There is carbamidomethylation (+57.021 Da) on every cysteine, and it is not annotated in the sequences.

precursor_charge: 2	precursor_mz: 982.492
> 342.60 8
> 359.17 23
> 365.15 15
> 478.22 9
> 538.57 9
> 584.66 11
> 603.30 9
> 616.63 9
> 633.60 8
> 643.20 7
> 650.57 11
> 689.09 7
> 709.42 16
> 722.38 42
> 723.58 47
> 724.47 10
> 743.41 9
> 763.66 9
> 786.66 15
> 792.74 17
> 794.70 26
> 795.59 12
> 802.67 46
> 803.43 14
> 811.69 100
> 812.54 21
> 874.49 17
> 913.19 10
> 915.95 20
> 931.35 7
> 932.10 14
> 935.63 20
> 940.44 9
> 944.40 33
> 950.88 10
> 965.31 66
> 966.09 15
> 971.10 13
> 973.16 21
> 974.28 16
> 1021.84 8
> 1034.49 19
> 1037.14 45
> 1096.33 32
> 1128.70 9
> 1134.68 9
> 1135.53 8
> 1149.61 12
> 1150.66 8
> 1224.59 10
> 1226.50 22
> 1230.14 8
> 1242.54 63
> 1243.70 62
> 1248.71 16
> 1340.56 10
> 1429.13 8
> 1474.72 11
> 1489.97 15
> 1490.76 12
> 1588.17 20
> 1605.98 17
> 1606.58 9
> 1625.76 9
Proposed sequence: LNDLEDALQQAKEDLAR with a sodium ion in place of a proton (+21.982 Da) (unlocalised)
Confidence in the match: fairly high, 90%
Species: Homo sapiens
Precursor neutral mass: 1962.969 Da
Ion assignments: 359.17 -> y3; 365.15 -> b3; 478.22 -> b4; 603.30 -> y5; 722.38 -> b6; 802.67 -> y7; 1034.49 -> b9; 1242.54 -> y11

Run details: The biological material was derived from Serendipita vermifera MAFF 305830. The sample: method: 2D LC-MS/MS, LTQ Orbitrap. Enzyme used for proteolysis: trypsin. The fragment scans are low resolution (about ±0.5 m/z).